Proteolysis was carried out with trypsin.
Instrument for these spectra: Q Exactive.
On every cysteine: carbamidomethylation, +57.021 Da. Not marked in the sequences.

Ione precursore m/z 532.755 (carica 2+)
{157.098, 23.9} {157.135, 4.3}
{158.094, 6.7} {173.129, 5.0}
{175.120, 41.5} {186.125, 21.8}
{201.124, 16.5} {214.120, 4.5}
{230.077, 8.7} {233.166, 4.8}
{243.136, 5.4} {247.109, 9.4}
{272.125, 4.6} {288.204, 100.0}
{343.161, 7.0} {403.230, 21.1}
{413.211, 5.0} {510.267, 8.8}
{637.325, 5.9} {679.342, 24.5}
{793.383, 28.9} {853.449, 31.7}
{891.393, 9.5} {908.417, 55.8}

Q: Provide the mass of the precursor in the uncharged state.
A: 1063.495 Da, which is the difference m/z − 1.00728 multiplied by 2.

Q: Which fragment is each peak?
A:
y1+: 175.12
y2+: 288.20
y3+: 403.23
y5+: 679.34
y6+: 793.38
y7+: 908.42
b2+: 157.10
b3+: 272.13
y1-NH3+: 158.09
y7-NH3+: 891.39
internal DN: 230.08

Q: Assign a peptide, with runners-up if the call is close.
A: GVDNFEDIR, 0.99

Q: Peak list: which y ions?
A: y1, y2, y3, y5, y6 and y7.

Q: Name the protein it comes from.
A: Rubredoxin-like domain-containing protein (THAPSDRAFT_24876, B8CCJ3, Thalassiosira pseudonana), residues 207 to 215.